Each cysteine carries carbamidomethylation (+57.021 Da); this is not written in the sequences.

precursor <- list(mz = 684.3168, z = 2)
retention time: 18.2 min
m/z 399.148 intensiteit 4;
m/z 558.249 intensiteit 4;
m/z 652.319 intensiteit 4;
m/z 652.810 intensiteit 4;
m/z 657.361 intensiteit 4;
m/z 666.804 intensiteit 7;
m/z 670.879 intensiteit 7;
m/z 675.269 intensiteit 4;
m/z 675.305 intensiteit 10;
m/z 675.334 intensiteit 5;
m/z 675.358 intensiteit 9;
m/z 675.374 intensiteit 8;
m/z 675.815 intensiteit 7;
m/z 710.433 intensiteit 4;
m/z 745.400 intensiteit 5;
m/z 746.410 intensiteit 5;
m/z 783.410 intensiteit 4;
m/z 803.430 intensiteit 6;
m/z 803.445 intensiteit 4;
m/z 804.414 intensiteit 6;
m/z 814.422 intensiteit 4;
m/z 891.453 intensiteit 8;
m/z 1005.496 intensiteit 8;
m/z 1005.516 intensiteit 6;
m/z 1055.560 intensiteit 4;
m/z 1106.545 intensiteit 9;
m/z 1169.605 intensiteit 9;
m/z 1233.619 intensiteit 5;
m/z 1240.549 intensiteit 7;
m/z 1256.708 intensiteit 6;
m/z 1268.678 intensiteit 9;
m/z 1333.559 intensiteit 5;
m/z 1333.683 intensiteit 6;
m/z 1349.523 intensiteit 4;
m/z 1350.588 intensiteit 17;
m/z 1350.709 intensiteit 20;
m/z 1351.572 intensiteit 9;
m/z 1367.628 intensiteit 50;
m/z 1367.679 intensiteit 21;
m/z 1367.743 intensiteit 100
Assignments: {"675.374": "y6", "746.410": "y7", "803.430": "y8", "1005.496": "y10", "1106.545": "y11", "657.361": "y6-H2O", "675.305": "precursor-H2O 2+"}
Leading candidate: M(ox)NTN(deam)SGATTAQVR
Estimated probability: 35%
Neutral mass: 1366.619 Da

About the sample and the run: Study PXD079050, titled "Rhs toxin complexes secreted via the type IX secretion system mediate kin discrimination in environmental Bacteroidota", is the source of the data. The material is from Chryseobacterium nematophagum. Conditions of this sample: material: culture supernatant (secreted proteins); genotype: wild type; time: overnight culture; extract: TCA precipitation. Proteins were subjected to digestion with trypsin. Spectra from timsTOF HT.